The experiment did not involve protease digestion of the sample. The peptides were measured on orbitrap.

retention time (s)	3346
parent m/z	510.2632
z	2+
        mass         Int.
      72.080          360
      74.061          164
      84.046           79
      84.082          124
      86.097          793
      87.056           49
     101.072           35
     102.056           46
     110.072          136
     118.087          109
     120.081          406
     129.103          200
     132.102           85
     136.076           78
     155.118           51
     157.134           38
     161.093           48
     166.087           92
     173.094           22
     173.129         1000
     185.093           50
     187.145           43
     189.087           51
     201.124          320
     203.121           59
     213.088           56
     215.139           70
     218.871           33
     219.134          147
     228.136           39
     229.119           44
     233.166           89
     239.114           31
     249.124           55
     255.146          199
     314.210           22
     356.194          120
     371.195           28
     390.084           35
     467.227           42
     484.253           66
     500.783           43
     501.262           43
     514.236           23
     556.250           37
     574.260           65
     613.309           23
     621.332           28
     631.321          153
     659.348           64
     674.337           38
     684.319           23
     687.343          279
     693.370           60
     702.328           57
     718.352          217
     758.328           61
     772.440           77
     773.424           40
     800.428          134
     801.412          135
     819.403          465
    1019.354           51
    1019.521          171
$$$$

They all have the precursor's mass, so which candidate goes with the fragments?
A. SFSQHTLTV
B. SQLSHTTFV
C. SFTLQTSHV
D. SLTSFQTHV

D fits best. For the b and y ions, the match counts are 2 for A, 1 for B, 2 for C and 8 for D.

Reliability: 99%
Fragment ions: 173.129 -> a2, 86.097 -> imm. L/I, 819.403 -> y7, 120.081 -> imm. F, 72.080 -> imm. V, 201.124 -> b2, 718.352 -> y6, 255.146 -> y2, 1019.521 -> p, 74.061 -> imm. T, 631.321 -> y5, 110.072 -> imm. H, 356.194 -> y3, 118.087 -> y1, 84.046 -> imm. Q-NH3, 215.139 -> int(LT), 484.253 -> y4, 189.087 -> int(TS), 161.093 -> int(TS-CO), 187.145 -> int(LT-CO), 501.262 -> p-H2O++, 467.227 -> y4-NH3, 101.072 -> imm. Q, 239.114 -> int(TH), 371.195 -> b4-H2O, 613.309 -> y5-H2O